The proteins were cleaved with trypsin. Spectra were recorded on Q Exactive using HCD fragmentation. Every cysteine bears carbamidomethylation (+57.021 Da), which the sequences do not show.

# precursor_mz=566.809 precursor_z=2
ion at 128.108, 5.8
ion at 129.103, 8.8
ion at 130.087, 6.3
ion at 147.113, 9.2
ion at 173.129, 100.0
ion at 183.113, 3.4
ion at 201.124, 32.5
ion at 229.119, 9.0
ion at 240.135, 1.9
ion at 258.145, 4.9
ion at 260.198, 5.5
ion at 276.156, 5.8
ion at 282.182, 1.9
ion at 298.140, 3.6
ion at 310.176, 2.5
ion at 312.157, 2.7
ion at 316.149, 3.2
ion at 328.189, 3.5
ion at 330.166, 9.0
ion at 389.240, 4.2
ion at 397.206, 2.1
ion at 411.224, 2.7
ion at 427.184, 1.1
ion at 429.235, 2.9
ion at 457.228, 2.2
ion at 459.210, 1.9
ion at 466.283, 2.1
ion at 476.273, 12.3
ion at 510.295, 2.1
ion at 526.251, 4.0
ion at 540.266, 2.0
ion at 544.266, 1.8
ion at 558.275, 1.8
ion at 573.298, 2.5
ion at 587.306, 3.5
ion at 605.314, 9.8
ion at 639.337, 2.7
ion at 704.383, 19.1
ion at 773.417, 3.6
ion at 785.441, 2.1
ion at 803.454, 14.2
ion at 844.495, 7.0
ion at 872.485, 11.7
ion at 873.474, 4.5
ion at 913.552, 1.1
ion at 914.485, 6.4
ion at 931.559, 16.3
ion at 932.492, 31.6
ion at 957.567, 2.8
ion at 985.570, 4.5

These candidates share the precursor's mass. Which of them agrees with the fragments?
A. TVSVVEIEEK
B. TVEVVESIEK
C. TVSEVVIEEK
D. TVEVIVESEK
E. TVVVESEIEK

Answer B: TVEVVESIEK.

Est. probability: 99%
Labelled peaks:
147.11 y1
276.16 y2
389.24 y3
476.27 y4
605.31 y5
704.38 y6
803.45 y7
932.49 y8
201.12 b2
330.17 b3
429.24 b4
129.10 y1-H2O
130.09 y1-NH3
258.15 y2-H2O
587.31 y5-H2O
785.44 y7-H2O
914.49 y8-H2O
183.11 b2-H2O
312.16 b3-H2O
411.22 b4-H2O
510.30 b5-H2O
639.34 b6-H2O
173.13 a2
229.12 int. VE
298.14 int. VES-H2O
310.18 int. VEV-H2O
316.15 int. VES
328.19 int. VEV
457.23 int. EVVE
459.21 int. ESIE
Probably mixed in: SISERLSVLK [z=2] - y2 260.20, b5 573.30, b7 773.42, b8 872.49, y8 931.56, b9 985.57